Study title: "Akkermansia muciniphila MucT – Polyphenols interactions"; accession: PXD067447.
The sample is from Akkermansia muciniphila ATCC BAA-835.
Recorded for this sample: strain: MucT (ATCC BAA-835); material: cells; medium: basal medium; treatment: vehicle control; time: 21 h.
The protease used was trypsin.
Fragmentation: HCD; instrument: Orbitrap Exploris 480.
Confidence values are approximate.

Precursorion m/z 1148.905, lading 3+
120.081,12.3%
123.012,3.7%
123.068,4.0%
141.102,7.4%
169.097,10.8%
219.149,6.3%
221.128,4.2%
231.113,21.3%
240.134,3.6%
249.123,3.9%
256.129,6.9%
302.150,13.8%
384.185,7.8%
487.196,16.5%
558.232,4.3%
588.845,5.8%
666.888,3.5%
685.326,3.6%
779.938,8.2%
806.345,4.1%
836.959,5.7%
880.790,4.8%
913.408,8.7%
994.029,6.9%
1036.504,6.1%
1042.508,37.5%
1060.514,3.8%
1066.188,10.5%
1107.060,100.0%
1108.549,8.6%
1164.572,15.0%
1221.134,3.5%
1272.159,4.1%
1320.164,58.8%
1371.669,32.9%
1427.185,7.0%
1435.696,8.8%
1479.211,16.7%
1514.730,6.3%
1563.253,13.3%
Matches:
- FTAPASQCPTIDPEWQNPEGVSLSAILFGGRR [very likely, 90%]
Modified residues: none
Molecular formula: C153H234N42O47S
Calculated monoisotopic mass: 3443.6932 Da
Share of listed intensity explained: 85%
Backbone bonds with an ion: 15 of 31
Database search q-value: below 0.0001
Observed mass: 3443.693 Da
Ions assigned:
ion	m/z
y20++	1107.06
y24++	1320.16
y29+++	1042.51
y25++	1371.67
b2-H2O	231.11
y27++	1479.21
y21++	1164.57
b3-H2O	302.15
y29++	1563.25
immonium F	120.08
int(AP)	169.10
y30+++	1066.19
y26++	1435.70
y15++	779.94
int(PASQ)	384.19
int(AP-CO)	141.10
y26-NH3++	1427.19
y18++	994.03
int(PAS)	256.13
y28++	1514.73
y11++	588.85
y16++	836.96
a2	221.13
b8	806.35
b2	249.12
b7-H2O	685.33
y13++	666.89
y22++	1221.13